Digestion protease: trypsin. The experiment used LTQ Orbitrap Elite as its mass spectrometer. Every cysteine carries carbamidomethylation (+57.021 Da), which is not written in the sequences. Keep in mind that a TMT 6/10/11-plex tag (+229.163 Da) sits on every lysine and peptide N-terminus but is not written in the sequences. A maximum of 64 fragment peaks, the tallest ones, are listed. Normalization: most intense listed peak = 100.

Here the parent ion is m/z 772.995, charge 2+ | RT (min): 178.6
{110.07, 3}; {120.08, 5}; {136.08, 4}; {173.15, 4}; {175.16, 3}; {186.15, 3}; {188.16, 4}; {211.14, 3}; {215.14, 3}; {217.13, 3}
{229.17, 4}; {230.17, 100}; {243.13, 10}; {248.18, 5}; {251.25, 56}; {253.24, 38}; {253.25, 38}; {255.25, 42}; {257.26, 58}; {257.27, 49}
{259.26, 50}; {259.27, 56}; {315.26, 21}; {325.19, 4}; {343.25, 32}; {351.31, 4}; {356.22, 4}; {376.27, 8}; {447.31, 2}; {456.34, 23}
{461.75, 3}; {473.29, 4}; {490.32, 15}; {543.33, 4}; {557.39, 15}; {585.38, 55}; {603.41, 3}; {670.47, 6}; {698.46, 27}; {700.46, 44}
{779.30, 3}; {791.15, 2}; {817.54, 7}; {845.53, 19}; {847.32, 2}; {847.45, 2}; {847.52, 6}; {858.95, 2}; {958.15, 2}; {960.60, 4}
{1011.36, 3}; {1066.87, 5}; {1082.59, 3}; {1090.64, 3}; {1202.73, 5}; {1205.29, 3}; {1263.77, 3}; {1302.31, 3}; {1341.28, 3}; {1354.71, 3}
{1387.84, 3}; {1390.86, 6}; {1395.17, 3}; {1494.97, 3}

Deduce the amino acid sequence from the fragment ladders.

Neutral mass 1543.975 Da (precursor m/z 772.995, 2+).

Series: y; read from: C-terminus; start: water plus a proton (19.018):
y1 376.27: +357.25 = K(+229.16)
y2 490.32: +114.05 = N
y3 603.41: +113.09 = L/I
y4 700.46: +97.05 = P
y5 847.52: +147.06 = F
y6 960.60: +113.08 = L/I
y8 1202.73: +242.13 = perhaps E + L/I (order unknown)
Subtract the last y ion from the whole peptide (MH+): 342.25 = L/I with the terminal +229.16

b ladder from the N-terminus, baseline proton = 1.007:
b1 343.25: +342.24 = L/I with the terminal +229.16
b2 456.34: +113.09 = L/I
b3 585.38: +129.04 = E
b4 698.46: +113.08 = L/I
b5 845.53: +147.07 = F

Peptide match LLELFPLNK; calc. mass 1543.974 Da. Caveat: nothing in these steps tells L from I.

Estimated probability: 0.99
Fragment assignments: {"120.08": "F immonium", "230.17": "cleaved tag", "315.26": "a1", "325.19": "int. PLN", "343.25": "b1", "356.22": "int. LEL", "376.27": "y1", "456.34": "b2", "473.29": "y2-17", "490.32": "y2", "557.39": "a3", "585.38": "b3", "603.41": "y3", "670.47": "a4", "698.46": "b4", "700.46": "y4", "817.54": "a5", "845.53": "b5", "847.52": "y5", "960.60": "y6", "1202.73": "y8"}